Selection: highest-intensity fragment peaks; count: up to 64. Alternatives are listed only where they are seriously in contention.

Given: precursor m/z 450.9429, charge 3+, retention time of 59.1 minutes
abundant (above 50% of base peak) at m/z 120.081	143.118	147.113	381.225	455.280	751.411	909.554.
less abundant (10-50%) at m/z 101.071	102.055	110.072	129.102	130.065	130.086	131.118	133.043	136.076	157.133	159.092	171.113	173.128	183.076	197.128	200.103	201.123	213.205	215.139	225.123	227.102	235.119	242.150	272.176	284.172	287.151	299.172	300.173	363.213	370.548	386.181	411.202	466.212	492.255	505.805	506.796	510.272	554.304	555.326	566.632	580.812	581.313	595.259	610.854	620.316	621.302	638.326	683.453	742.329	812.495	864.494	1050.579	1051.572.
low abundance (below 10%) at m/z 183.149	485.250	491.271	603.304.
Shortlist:
  LQVTPEGRIPLK, 0.99
PTMs: none | Elemental formula: C61H107N17O17 | Calculated mass: 1349.8031 Da | Mass error: +2.8 ppm | Share of listed intensity explained: 30% | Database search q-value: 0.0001 | Source protein: 1-phosphatidylinositol 4,5-bisphosphate phosphodiesterase beta-1 (Plcb1, Q9Z1B3) | Position in protein: 161-172
Matched peaks: 101.071: immonium Q | 102.055: immonium E | 129.102: y1-18 | 130.086: y1-17 | 147.113: y1 | 225.123: b2-17 | 242.150: b2 | 455.280: y8(2+) | 505.805: y9(2+) | 610.854: y11-17(2+) | 683.453: y6 | 812.495: y7 | 909.554: y8
Probably co-isolated: VAQWLIQEPHK (3+, m/z 450.25): 171.113: b2 | 284.172: y2 | 299.172: b3 | 381.225: y3 | 485.250: b4 | 638.326: y5 | 751.411: y6 | 864.494: y7 | 1050.579: y8

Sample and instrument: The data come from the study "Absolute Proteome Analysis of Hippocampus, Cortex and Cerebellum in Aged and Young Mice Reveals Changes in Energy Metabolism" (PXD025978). Origin (species): Mus musculus. Sample conditions: strain: C57BL/10J; extract: SDS lysate, MED FASP LysC and trypsin digest. Proteins were cut into peptides with trypsin. Spectra were acquired by HCD fragmentation; the instrument was Q Exactive HF.